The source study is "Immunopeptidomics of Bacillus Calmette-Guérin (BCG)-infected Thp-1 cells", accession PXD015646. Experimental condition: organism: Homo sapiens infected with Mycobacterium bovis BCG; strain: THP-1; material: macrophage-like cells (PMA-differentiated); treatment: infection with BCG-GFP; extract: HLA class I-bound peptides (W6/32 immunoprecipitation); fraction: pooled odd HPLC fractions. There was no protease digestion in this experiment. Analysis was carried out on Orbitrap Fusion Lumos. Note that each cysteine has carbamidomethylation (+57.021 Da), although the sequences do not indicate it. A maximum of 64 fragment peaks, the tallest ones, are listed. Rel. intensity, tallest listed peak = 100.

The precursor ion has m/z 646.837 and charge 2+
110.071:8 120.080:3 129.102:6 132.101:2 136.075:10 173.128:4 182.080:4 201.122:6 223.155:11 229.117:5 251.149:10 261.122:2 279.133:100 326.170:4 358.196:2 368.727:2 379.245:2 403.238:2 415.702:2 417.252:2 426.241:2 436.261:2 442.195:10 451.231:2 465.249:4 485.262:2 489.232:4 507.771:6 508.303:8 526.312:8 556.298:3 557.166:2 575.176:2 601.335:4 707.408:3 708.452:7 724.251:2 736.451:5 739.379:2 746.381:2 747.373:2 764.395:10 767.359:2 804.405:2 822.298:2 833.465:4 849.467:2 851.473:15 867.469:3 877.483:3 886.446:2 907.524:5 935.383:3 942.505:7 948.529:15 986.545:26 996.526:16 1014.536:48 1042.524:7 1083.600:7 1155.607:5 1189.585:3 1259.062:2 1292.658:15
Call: HIKFPIDYPY
Confidence: very high, 99%
Formula: C65H89N13O15
Calculated mass: 1291.6601 Da
Matched intensity: 75%
Source protein: Ubiquitin-conjugating enzyme E2 R2 (UBE2R2, Q712K3)
Residues: 61-70
Precursor neutral mass: 1291.659 Da
Assigned peaks: 110.071 = H immonium; 120.080 = F immonium; 136.075 = Y immonium; 182.080 = y1; 201.122 = int ID-CO; 223.155 = a2; 229.117 = int ID; 251.149 = b2; 261.122 = y2-H2O; 279.133 = y2; 326.170 = int PID; 368.727 = b6(2+); 379.245 = b3; 426.241 = b7(2+); 442.195 = y3; 489.232 = int PIDY; 507.771 = b8(2+); 508.303 = b4-H2O; 526.312 = b4; 556.298 = b9(2+); 708.452 = a6; 736.451 = b6; 767.359 = y6; 833.465 = b7-H2O; 851.473 = b7; 986.545 = a8; 996.526 = b8-H2O; 1014.536 = b8; 1042.524 = y8; 1155.607 = y9; 1292.658 = p